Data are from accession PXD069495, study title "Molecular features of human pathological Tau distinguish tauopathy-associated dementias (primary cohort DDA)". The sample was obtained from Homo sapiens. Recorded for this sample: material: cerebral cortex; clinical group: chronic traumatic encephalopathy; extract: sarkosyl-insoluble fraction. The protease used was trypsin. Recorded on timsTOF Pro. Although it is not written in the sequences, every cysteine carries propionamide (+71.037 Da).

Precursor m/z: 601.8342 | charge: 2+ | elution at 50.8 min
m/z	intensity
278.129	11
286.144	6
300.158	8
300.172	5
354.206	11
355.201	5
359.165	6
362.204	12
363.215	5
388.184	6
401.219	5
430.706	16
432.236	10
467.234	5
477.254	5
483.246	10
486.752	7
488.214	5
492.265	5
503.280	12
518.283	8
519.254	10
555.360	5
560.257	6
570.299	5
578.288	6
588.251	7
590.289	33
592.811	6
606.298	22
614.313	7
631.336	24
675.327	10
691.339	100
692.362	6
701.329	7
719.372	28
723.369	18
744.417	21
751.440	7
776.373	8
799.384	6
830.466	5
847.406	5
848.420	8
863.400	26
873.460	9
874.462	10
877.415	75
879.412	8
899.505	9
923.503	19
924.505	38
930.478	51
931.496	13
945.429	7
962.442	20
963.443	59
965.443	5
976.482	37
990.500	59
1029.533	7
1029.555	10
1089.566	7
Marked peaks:
y4 519.254
y5 +A 590.289
y6 +T 691.339
y7 +W 877.415
y8 +L 990.500
y9 +V 1089.566
b8 899.505
y3-NH3 388.184
y7-NH3^2 430.706
y8-H2O^2 486.752
int(LWT) 401.219
Ranked matches:
1. IVLWTANTER: 99%
PTMs: none
Chemical formula: C54H87N15O16
Monoisotopic mass: 1201.6455 Da
Mass error: +6.9 ppm
Matched intensity: 33%
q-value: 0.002